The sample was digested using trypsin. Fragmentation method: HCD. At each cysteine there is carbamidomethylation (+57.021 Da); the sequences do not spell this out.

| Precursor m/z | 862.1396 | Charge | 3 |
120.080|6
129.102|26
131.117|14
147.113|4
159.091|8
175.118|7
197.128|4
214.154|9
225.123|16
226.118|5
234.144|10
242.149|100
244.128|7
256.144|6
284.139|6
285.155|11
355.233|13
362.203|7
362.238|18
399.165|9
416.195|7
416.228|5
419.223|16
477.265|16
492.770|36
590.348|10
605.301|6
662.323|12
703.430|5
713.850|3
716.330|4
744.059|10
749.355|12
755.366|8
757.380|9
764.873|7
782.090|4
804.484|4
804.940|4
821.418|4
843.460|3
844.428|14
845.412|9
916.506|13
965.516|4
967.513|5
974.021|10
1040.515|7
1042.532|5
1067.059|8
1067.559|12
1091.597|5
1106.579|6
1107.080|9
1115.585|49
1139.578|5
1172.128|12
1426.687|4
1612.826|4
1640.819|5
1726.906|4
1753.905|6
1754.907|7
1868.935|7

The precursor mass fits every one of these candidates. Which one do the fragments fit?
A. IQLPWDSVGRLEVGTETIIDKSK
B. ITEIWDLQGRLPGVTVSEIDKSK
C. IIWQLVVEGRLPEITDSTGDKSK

Candidate A, IQLPWDSVGRLEVGTETIIDKSK. Ion matches (b and y): 15 for A, 5 for B and 4 for C.

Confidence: very strong
Marked peaks: y1 +K 147.113; y2 +S 234.144; y3 +K 362.238; y4 +D 477.265; y5 +I 590.348; y6 +I 703.430; y7 +T 804.484; y10 +GTE 1091.597; y17++ 916.506; y18++ +D 974.021; y19++ +W 1067.059; y20++ +P 1115.585; y20+++ 744.059; y21++ +L 1172.128; b2 +IQ 242.149; b3 +L 355.233; y1-H2O 129.102; y18-NH3++ 965.516; y20-H2O++ 1106.579; y20-NH3++ 1107.080; b2-NH3 225.123; a2 214.154; int DK 244.128; int PW-CO 256.144; int PW 284.139; int PWD 399.165; imm. W 159.091; y19++ 13C 1067.559